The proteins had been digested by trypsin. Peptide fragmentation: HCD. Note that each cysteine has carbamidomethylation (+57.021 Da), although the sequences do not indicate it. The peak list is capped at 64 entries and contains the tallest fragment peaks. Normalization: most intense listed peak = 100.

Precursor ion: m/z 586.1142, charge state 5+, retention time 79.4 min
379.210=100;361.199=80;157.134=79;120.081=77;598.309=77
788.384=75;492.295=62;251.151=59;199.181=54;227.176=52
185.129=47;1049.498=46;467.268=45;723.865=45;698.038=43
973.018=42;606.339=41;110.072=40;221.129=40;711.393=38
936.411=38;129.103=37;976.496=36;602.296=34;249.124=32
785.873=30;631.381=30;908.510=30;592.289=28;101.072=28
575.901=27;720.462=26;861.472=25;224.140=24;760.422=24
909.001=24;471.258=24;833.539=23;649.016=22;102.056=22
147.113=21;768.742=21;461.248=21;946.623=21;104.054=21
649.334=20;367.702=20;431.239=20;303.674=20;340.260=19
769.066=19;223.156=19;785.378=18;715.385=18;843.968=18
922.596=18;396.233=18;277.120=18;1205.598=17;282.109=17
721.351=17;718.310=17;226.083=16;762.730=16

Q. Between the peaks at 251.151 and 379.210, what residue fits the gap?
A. Here the gap is 128.059, a match for glutamine (Q) with its residue mass of 128.059.

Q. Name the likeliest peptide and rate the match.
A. HLQINQTFEELRLVTQDTENELKK - almost certain

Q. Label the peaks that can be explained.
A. 101.072 = Imm-Q, 102.056 = Imm-E, 110.072 = Imm-H, 120.081 = Imm-F, 129.103 = y1-H2O, 147.113 = y1, 223.156 = a2, 251.151 = b2, 303.674 = b5(2+), 361.199 = b3-H2O, 367.702 = b6(2+), 379.210 = b3, 431.239 = y7(2+), 492.295 = b4, 606.339 = b5, 631.381 = y5, 649.016 = y16(3+), 698.038 = y17(3+), 760.422 = y6, 843.968 = y14(2+), 861.472 = y7, 973.018 = y16(2+), 976.496 = y8, 1205.598 = y10